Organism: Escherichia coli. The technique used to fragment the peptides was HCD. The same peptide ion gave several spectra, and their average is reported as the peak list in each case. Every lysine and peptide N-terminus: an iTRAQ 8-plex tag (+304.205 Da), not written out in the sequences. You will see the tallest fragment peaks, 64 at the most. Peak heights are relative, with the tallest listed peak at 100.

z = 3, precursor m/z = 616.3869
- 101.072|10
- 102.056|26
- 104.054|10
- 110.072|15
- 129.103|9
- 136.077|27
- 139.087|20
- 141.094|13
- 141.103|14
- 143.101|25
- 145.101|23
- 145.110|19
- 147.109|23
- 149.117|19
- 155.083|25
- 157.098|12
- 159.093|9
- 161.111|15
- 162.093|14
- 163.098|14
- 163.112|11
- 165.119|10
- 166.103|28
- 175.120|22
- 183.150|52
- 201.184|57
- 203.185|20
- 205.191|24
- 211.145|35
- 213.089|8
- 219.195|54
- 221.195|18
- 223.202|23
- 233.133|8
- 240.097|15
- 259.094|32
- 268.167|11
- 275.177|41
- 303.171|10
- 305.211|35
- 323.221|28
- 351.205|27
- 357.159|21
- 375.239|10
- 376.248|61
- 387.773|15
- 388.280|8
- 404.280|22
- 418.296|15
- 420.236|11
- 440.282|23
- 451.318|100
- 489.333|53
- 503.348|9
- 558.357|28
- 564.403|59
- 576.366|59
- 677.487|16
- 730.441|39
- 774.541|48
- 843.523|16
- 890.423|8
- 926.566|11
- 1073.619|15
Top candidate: AISPGLTEPLLK
Assignment confidence: 99%
Lower-ranked matches: n/a
Modifications: only the fixed ones; Theoretical neutral mass: 1846.1389 Da; Bond coverage: 9 of 11; Organism: Escherichia coli
Ions assigned:
451.318	y1
376.248	b1
564.403	y2
576.366	b3
489.333	b2
774.541	y4
730.441	b5
305.211	tag ion
558.357	b3-H2O
102.056	E immonium
677.487	y3
843.523	b6
387.773	y4++
1073.619	b8
926.566	b7-H2O
268.167	PGL internal
388.280	y4++ iso1